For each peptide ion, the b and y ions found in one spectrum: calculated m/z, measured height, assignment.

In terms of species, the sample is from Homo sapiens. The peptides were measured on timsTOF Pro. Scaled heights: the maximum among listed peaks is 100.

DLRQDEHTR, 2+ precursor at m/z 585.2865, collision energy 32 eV
385.219 36 b3
413.226 59 y3
513.278 65 b4
542.268 71 y4
628.305 32 b5
657.295 35 y5
757.348 98 b6
785.354 100 y6
941.455 44 y7
995.454 16 b8

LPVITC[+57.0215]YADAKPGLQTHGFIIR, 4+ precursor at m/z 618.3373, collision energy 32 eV
211.144 56 b2
288.203 24 y2
310.213 24 b3
371.722 18 y6^2
401.287 35 y3
422.245 22 y7^2
423.297 18 b4
486.275 39 y8^2
542.817 23 y9^2
548.355 34 y4
571.327 15 y10^2
605.377 48 y5
619.854 100 y11^2
665.347 26 b12^2
683.901 7 y12^2
684.375 35 b6
719.420 38 y13^2
742.436 45 y6
776.933 27 y14^2
812.452 24 y15^2
843.484 14 y7
893.984 39 y16^2
918.475 20 b8
971.542 15 y8
973.999 24 y17^2
1024.523 6 y18^2
1033.502 15 b9
1081.065 21 y19^2
1130.599 7 y20^2
1141.648 12 y10
1148.612 38 b21^2
1238.700 15 y11

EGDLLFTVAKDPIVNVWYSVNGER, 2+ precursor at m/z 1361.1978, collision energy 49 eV
302.098 67 b3
361.183 67 y3
415.182 100 b4
528.266 18 b5
661.326 50 y6
875.451 14 b8
1010.469 14 y8
1189.610 38 b11
1435.733 14 y12

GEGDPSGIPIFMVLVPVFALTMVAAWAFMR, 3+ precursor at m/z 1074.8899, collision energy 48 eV
306.159 76 y2
359.120 85 b4
453.228 82 y3
524.265 100 y4
541.767 37 y9^2
648.833 70 y11^2
710.344 75 y5
713.310 51 b8
781.381 55 y6
852.419 85 y7
923.447 67 b10
951.487 43 y8
1077.077 67 y19^2
1082.527 33 y9
1183.575 84 y10
1201.556 15 b12
1367.696 15 y12
1512.777 18 b15
1514.765 37 y13

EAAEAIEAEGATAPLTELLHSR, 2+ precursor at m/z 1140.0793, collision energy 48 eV
262.151 30 y2
399.210 33 y3
401.167 43 b4
472.204 100 b5
512.294 63 y4
585.288 31 b6
625.378 17 y5
714.330 20 b7
785.368 51 b8
855.468 24 y7
914.410 13 b9
968.552 34 y8
971.432 25 b10
1042.469 12 b11
1065.605 29 y9
1136.642 10 y10
1143.516 24 b12
1214.554 20 b13
1237.690 20 y11
1308.727 12 y12
1365.749 26 y13
1494.791 6 y14
1694.871 17 y16

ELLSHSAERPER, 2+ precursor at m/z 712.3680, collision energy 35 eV
401.214 69 y3
557.315 43 y4
580.309 100 b5
757.395 19 y6
867.421 74 b8
981.486 84 y8
1068.518 72 y9

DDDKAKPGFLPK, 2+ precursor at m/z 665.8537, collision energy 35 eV
244.166 100 y2
357.250 62 y3
474.183 61 b4
504.318 83 y4
545.220 73 b5
561.340 42 y5
658.392 57 y6
673.315 64 b6
786.487 34 y7
857.524 56 y8
974.458 36 b9
985.619 79 y9
1087.542 45 b10

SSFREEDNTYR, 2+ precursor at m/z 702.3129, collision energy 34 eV
338.182 73 y2
439.230 14 y3
478.241 27 b4
553.273 100 y4
607.283 28 b5
668.300 54 y5
736.326 31 b6
797.342 50 y6
851.353 80 b7
926.385 46 y7
965.396 42 b8
1066.444 82 b9
1229.555 44 y9

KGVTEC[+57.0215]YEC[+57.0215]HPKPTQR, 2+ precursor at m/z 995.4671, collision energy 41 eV
501.278 44 y4
515.282 74 b5
726.426 85 y6
838.376 100 b7
967.419 59 b8
1264.509 24 b10

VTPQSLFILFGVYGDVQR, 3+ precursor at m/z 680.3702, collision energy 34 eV
201.123 34 b2
303.178 30 y2
369.182 26 y6^2
402.246 59 y3
426.235 54 b4
517.273 39 y4
574.294 100 y5
577.304 35 y10^2
626.351 8 b6
737.358 89 y6
773.419 52 b7
836.426 34 y7
886.503 8 b8
893.448 29 y8
999.587 8 b9
1040.516 34 y9
1153.600 24 y10

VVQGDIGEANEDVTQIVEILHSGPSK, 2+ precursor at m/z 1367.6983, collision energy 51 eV
384.224 47 b4
388.219 54 y4
499.251 19 b5
612.310 37 y6
725.394 100 y7
983.479 39 b10
1555.724 19 b15

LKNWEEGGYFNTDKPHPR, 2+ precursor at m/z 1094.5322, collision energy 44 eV
272.172 29 y2
356.229 15 b3
506.283 78 y4
634.378 100 y5
749.405 35 y6
800.394 82 b6
857.415 33 b7
914.437 15 b8
1077.500 14 b9
1388.671 15 y12
1439.659 43 b12

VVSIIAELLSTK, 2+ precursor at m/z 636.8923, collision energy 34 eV
199.144 29 b2
248.160 42 y2
286.176 29 b3
335.193 34 y3
399.260 7 b4
448.277 41 y4
512.344 9 b5
561.361 56 y5
583.381 47 b6
690.403 17 y6
712.424 14 b7
761.440 100 y7
825.508 8 b8
874.524 36 y8
987.608 52 y9
1074.641 49 y10
1173.709 28 y11